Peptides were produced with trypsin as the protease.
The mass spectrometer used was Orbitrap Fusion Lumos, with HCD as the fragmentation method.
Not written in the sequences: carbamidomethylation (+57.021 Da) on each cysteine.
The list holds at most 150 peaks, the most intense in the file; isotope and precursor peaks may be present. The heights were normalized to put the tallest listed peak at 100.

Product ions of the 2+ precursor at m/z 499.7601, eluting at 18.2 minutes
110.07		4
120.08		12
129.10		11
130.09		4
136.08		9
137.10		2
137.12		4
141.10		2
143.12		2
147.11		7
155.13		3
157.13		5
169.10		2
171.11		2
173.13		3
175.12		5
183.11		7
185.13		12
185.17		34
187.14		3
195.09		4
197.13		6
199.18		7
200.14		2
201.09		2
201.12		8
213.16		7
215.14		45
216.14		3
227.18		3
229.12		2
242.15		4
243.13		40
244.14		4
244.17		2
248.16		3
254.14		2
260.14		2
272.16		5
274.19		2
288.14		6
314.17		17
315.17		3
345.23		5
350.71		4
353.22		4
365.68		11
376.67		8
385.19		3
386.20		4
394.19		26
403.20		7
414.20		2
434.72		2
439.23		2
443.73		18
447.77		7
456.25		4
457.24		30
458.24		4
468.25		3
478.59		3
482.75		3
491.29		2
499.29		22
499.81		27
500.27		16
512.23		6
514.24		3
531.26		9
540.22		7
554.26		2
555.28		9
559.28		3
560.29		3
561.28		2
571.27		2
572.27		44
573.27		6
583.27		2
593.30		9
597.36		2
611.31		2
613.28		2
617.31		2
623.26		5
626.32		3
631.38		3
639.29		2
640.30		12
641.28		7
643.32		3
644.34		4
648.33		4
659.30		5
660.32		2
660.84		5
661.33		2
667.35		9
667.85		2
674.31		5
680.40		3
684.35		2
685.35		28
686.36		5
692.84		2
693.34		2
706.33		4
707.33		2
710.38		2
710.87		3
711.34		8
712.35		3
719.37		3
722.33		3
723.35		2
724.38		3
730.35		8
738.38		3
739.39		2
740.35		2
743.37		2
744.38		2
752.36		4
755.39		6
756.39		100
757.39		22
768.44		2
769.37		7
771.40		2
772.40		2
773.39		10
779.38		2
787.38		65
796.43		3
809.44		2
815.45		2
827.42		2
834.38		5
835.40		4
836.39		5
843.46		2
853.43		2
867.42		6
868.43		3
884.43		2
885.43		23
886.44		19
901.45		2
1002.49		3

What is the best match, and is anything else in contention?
{"LEALDANSR[Label:13C(6)15N(4)]": 0.99}

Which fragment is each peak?
185.13 [y1+]; 201.09 [int(EA)]; 201.12 [int(LD-CO)]; 215.14 [a2+]; 216.14 [a2+ M+1]; 229.12 [int(LD)]; 243.13 [b2+]; 244.14 [b2+ M+1]; 272.16 [y2+]; 314.17 [b3+]; 315.17 [b3+ M+1]; 386.20 [y3+]; 439.23 [y4-H2O+]; 457.24 [y4+]; 458.24 [y4+ M+1]; 554.26 [y5-H2O+]; 572.27 [y5+]; 573.27 [y5+ M+1]; 667.35 [y6-H2O+]; 685.35 [y6+]; 686.36 [y6+ M+1]; 738.38 [y7-H2O+]; 756.39 [y7+]; 757.39 [y7+ M+1]; 867.42 [y8-H2O+]; 868.43 [y8-H2O+ M+1]; 885.43 [y8+]; 886.44 [y8+ M+1]

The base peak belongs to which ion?
Peak at m/z 756.39, assigned y7+: the last 7 residues (ALDANSR), charge 1+.